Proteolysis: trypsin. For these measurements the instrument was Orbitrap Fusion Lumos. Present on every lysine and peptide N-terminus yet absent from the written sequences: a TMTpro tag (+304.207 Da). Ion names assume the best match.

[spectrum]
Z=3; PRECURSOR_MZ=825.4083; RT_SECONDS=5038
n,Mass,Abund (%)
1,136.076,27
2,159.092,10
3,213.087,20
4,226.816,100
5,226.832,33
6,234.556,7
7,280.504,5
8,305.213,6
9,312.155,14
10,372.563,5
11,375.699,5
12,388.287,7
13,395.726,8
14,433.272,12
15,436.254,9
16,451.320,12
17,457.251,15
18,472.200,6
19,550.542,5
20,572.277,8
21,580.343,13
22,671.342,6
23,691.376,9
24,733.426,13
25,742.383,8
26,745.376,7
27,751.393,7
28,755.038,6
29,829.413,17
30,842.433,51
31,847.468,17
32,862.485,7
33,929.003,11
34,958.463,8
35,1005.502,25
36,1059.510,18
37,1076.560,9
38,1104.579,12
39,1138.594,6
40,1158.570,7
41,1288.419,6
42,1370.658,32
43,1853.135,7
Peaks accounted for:
842.433 → b4
1370.658 → y13
136.076 → imm(Y)
1005.502 → b5
213.087 → int(PD)
1059.510 → y10
829.413 → y8
457.251 → y4
312.155 → int(VPD)
580.343 → b2
433.272 → b1
1104.579 → b6
958.463 → y9
742.383 → y7
572.277 → y5
1158.570 → y11
305.213 → intact tag
671.342 → y6
First choice: QFFDYVPDVTQ(deam)SAVDNAPR, 0.99
Mods: deamidation on Q11
Backbone bonds with an ion: 13 of 18
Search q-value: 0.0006
Residues whose order the peaks leave open: F3-D4, P7-D8, N16-R19